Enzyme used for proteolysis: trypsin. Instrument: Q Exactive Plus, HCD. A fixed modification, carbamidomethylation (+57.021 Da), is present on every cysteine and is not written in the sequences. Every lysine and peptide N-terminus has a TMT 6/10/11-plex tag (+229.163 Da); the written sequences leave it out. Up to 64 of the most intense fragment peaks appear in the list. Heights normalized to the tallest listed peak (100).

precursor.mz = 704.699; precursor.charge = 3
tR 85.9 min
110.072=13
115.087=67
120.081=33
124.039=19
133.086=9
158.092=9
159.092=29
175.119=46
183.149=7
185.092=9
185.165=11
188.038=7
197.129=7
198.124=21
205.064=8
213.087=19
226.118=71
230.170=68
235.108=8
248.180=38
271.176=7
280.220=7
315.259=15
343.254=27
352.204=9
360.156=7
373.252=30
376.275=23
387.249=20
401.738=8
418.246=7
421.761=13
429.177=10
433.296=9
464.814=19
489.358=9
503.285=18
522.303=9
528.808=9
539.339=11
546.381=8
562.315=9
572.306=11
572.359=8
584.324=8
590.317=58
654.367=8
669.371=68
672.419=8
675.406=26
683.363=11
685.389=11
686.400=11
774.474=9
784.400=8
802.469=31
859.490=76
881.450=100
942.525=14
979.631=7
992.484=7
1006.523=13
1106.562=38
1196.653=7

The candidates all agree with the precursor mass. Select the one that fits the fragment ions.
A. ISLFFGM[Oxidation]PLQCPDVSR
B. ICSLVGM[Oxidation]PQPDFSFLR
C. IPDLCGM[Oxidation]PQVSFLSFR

The peptide is ICSLVGM[Oxidation]PQPDFSFLR (B). The matched b and y ions number 2 for A, 12 for B and 4 for C.

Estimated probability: 99%
Fragment annotation: 120.08 -> imm(F) | 158.09 -> y1-NH3 | 175.12 -> y1 | 185.09 -> PD-CO internal | 198.12 -> PQ-CO internal | 205.06 -> GM[Oxidation] internal | 213.09 -> PD internal | 226.12 -> PQ internal | 230.17 -> whole tag | 235.11 -> FS internal | 271.18 -> y2-NH3 | 315.26 -> a1 | 343.25 -> b1 | 360.16 -> PDF internal | 418.25 -> y3-NH3 | 503.29 -> b2 | 522.30 -> y4 | 572.31 -> b3-H2O | 590.32 -> b3 | 669.37 -> y5 | 683.36 -> precursor-CH4SO 3+ | 685.39 -> b4-H2O | 774.47 -> a5 | 784.40 -> y6 | 802.47 -> b5 | 859.49 -> b6 | 881.45 -> y7 | 942.53 -> b7-CH4SO | 992.48 -> y8-NH3 | 1006.52 -> b7 | 1106.56 -> y9